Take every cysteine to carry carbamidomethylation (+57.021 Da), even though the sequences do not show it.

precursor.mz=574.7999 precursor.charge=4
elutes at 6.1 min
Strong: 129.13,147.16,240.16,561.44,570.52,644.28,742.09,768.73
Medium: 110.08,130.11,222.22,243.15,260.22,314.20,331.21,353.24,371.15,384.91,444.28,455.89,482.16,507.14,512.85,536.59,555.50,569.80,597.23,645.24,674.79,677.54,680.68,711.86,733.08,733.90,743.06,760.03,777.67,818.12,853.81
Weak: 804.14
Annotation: 147.16 is y1+, 260.22 is y2+, 331.21 is y3+, 444.28 is y4+, 644.28 is y6+, 569.80 is y11++, 677.54 is y13++, 742.09 is y14++, 561.44 is y16+++, 680.68 is y19+++, 371.15 is b3+, 777.67 is b14++, 129.13 is y1-H2O+, 243.15 is y2-NH3+, 314.20 is y3-NH3+, 240.16 is b2-H2O+, 353.24 is b3-H2O+, 482.16 is b4-H2O+, 597.23 is b5-H2O+, 570.52 is p-H2O++++, 110.08 is immonium H
Peptide: EKIEDAKESQHSGNVAELALK
Estimated confidence: secure, 99%
Other contenders: none
PTMs: none
Molecular formula: C97H162N28O36
Theoretical neutral mass: 2295.1707 Da
Precursor mass error: -0.1 ppm
Backbone bonds with an ion: 12 of 20
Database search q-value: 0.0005
Observed mass: 2295.170 Da
Residues the ladder does not order: E1-K2, E4-D5, A6-K7, S9-Q10, H11-N14, A16-E17

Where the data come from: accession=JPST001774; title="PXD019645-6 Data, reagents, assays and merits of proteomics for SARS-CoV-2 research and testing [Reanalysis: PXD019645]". Peptides were generated by digestion with trypsin. Note that the instrument was Orbitrap Fusion Lumos. Fragment m/z values are accurate only to about 0.5.